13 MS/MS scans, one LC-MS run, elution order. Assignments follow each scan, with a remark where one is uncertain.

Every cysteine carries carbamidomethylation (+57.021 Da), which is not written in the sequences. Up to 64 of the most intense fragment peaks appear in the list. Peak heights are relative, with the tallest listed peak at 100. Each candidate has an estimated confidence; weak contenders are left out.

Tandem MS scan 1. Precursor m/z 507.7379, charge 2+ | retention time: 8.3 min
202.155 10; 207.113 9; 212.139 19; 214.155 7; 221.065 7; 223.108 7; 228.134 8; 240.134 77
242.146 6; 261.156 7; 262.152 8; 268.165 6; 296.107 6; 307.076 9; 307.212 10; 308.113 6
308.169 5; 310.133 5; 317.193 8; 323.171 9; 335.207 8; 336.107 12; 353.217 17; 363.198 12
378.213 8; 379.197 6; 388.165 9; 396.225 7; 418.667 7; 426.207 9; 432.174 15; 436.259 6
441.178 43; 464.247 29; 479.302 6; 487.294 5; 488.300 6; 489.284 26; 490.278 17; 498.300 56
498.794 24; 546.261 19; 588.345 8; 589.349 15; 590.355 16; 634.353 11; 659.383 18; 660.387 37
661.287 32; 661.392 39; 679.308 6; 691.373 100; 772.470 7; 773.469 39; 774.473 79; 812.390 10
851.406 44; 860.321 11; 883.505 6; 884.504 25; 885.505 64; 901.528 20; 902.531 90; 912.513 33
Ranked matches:
- YCGK[Acetyl]TTSR	95%
Monoisotopic mass: 1013.4600 Da; Explained intensity: 17%; Backbone bonds with an ion: 6 of 7
Annotation:
| m/z | ion |
|---|---|
| 691.373 | y(6) |
| 851.406 | y(7) |
| 464.247 | y(4) |
| 363.198 | y(3) |
| 634.353 | y(5) |
| 426.207 | y(7)(2+) |
| 262.152 | y(2) |
| 296.107 | a(2) |

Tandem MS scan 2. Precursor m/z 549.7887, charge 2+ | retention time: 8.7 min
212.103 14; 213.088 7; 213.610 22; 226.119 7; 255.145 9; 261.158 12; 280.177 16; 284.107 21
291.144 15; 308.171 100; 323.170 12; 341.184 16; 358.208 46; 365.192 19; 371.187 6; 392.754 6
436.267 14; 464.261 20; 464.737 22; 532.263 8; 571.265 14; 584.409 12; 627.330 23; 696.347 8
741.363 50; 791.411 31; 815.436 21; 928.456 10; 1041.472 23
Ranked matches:
- K[Acetyl]HGVYNPNK	90%
- [Acetyl]-KHGVYNPNK	10%
The doubt is over which residue is modified.
Monoisotopic mass: 1097.5618 Da; Explained intensity: 71%; Backbone bonds with an ion: 7 of 8
Annotation for the leading candidate:
| m/z | ion |
|---|---|
| 308.171 | b(2) |
| 741.363 | b(6) |
| 358.208 | y(3) |
| 791.411 | y(7) |
| 627.330 | b(5) |
| 464.737 | y(8)(2+) |
| 464.261 | b(4) |
| 365.192 | b(3) |
| 341.184 | y(3)-NH3 |
| 280.177 | a(2) |
| 291.144 | b(2)-NH3 |
| 212.103 | int(NP) |
| 436.267 | a(4) |
| 261.158 | y(2) |
| 928.456 | y(8) |
| 371.187 | b(6)(2+) |

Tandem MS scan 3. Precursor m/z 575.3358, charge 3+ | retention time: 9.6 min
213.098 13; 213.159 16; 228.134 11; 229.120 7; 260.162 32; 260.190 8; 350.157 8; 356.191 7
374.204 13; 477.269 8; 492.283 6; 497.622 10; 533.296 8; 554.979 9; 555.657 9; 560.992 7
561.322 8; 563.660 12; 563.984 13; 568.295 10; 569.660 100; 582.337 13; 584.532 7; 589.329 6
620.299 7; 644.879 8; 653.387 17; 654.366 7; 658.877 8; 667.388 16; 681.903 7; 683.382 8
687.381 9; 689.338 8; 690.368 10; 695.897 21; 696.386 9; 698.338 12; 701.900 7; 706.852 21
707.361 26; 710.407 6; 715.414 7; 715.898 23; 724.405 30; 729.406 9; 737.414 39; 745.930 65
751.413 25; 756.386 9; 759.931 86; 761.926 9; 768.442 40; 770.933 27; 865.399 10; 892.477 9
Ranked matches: unidentified

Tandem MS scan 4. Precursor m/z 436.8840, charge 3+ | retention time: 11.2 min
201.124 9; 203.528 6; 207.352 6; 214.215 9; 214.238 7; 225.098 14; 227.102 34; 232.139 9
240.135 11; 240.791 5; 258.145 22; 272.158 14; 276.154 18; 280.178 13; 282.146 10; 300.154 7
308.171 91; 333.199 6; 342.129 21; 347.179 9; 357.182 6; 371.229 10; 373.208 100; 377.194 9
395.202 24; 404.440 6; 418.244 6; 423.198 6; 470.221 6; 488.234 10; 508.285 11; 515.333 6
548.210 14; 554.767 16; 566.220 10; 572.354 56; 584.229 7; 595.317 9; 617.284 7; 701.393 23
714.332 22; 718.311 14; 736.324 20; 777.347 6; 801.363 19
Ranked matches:
- SLK[Acetyl]HSPEDPEK	90%
Monoisotopic mass: 1307.6357 Da; Explained intensity: 42%; Backbone bonds with an ion: 8 of 10
Annotation:
| m/z | ion |
|---|---|
| 373.208 | y(3) |
| 395.202 | int(K[Acetyl]HS) |
| 714.332 | y(6) |
| 258.145 | y(2)-H2O |
| 342.129 | int(PED) |
| 801.363 | y(7) |
| 276.154 | y(2) |
| 554.767 | y(9)(2+) |
| 508.285 | b(4) |
| 488.234 | y(4) |
| 371.229 | b(3) |
| 595.317 | b(5) |
| 377.194 | int(K[Acetyl]HS-H2O) |
| 201.124 | b(2) |
| 617.284 | y(5) |
| 470.221 | y(4)-H2O |

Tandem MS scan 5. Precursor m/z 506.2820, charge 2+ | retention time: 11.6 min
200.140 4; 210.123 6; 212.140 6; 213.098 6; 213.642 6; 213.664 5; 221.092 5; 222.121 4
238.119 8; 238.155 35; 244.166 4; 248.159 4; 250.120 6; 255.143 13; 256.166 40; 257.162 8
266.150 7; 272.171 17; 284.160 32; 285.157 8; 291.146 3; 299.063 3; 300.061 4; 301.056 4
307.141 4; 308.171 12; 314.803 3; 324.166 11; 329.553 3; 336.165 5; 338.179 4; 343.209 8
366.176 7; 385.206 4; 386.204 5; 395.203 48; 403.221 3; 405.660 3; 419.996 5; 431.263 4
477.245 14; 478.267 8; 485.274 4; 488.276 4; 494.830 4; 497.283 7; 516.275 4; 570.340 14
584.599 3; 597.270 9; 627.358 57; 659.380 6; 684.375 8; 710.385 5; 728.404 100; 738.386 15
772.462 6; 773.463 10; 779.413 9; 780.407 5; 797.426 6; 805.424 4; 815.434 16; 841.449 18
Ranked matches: no reliable match

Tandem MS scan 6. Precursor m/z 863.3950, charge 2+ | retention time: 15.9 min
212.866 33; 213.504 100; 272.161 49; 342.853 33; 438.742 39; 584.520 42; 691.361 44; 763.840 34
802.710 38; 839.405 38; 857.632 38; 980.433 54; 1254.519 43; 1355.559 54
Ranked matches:
- VTK[Acetyl]TNCCESSEQIK	90%
Monoisotopic mass: 1724.7709 Da; Explained intensity: 30%; Backbone bonds with an ion: 4 of 13
Annotation:
| m/z | ion |
|---|---|
| 980.433 | y(8) |
| 1355.559 | y(11) |
| 691.361 | y(6) |
| 1254.519 | y(10) |

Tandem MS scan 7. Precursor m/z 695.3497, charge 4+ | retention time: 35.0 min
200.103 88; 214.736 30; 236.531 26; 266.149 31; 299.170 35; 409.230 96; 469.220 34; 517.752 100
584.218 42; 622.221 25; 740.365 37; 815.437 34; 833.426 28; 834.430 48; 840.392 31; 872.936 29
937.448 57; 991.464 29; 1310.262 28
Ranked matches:
- TPAK[Acetyl]NLAPHHASPDPPAPPASASDPHR	60%
Annotation:
| m/z | ion |
|---|---|
| 517.752 | y(10)(2+) |
| 409.230 | y(3) |
| 937.448 | y(9) |
| 740.365 | b(14)(2+) |
| 299.170 | int(NLA) |
| 469.220 | y(9)(2+) |
| 266.149 | int(PPA) |
| 840.392 | y(8) |
| 872.936 | b(17)(2+) |

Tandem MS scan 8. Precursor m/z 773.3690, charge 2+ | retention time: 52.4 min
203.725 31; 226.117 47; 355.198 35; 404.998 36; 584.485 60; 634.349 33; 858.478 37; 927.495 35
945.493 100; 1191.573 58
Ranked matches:
- GPAEDMSSK[Acetyl]LNQAR	70%
Annotation:
| m/z | ion |
|---|---|
| 945.493 | y(8) |
| 1191.573 | y(10) |
| 226.117 | b(3) |
| 858.478 | y(7) |
| 927.495 | y(8)-H2O |

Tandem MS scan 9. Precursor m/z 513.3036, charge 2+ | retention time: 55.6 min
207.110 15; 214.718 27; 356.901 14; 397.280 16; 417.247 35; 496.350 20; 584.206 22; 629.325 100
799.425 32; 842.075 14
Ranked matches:
- LLK[Acetyl]PDIER	80%
Annotation:
| m/z | ion |
|---|---|
| 629.325 | y(5) |
| 417.247 | y(3) |
| 799.425 | y(6) |
| 397.280 | b(3) |

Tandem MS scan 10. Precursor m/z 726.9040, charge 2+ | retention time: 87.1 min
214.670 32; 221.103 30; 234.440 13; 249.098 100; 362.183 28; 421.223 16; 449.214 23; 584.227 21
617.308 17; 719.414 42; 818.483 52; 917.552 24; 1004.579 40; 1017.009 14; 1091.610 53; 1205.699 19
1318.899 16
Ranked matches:
- [Gln->pyro-Glu]-QHLSSVVFIK[Acetyl]NR	99%
Monoisotopic mass: 1451.7885 Da; Explained intensity: 76%; Backbone bonds with an ion: 6 of 11
Annotation:
| m/z | ion |
|---|---|
| 249.098 | b(2) |
| 1091.610 | y(9) |
| 818.483 | y(6) |
| 719.414 | y(5) |
| 1004.579 | y(8) |
| 221.103 | a(2) |
| 362.183 | b(3) |
| 917.552 | y(7) |
| 449.214 | b(4) |
| 617.308 | b(6)-H2O |

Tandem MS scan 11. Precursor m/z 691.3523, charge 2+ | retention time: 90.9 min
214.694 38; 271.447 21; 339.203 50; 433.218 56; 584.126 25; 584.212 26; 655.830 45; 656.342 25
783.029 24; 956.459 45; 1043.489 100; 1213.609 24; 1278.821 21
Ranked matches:
- APK[Acetyl]SGFEGMFIR	90%
Monoisotopic mass: 1380.6860 Da; Explained intensity: 53%; Backbone bonds with an ion: 4 of 11
Annotation:
| m/z | ion |
|---|---|
| 1043.489 | y(9) |
| 339.203 | b(3) |
| 655.830 | y(11)(2+) |
| 956.459 | y(8) |
| 1213.609 | y(10) |

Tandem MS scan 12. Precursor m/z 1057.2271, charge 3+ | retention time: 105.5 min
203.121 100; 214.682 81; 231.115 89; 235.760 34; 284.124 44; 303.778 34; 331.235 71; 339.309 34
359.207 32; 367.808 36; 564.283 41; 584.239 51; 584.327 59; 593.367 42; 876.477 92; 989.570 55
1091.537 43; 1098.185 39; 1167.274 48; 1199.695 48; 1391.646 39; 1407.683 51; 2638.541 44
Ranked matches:
- VMIGENVDEK[Acetyl]HLPTLDHPIIPADYVAIK	90%
Monoisotopic mass: 3168.6529 Da; Explained intensity: 49%; Backbone bonds with an ion: 7 of 27
Annotation:
| m/z | ion |
|---|---|
| 203.121 | a(2) |
| 876.477 | y(8) |
| 231.115 | b(2) |
| 331.235 | y(3) |
| 989.570 | y(9) |
| 1407.683 | b(12) |
| 1199.695 | y(11) |
| 284.124 | int(PAD) |
| 593.367 | y(5) |

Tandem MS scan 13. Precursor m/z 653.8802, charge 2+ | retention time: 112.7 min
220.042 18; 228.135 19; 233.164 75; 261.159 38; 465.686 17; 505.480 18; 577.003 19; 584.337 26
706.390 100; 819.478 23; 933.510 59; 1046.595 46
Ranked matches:
- FILNLPTFSVR	90%
Monoisotopic mass: 1305.7445 Da; Explained intensity: 84%; Backbone bonds with an ion: 4 of 10
Annotation:
| m/z | ion |
|---|---|
| 706.390 | y(6) |
| 233.164 | a(2) |
| 933.510 | y(8) |
| 1046.595 | y(9) |
| 261.159 | b(2) |
| 584.337 | b(5)-NH3 |
| 819.478 | y(7) |
| 228.135 | int(LN) |

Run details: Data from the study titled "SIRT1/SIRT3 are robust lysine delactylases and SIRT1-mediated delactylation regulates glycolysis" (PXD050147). Sample organism: Homo sapiens. HepG2 cell lysates were digested in solution with trypsin. Peptides were enriched with pan anti-Kla or pan anti-Kac antibody beads in NETN buffer, eluted with 0.1% TFA, and analysed label-free on a Q Exactive HF. Experimental condition: strain: HepG2; material: cells; health: hepatoblastoma; genotype: wild type; extract: lysine acetylation peptide enrichment (pan anti-Kac). Enzymatic digestion was performed using trypsin. Instrument = Q Exactive HF; fragmentation = HCD.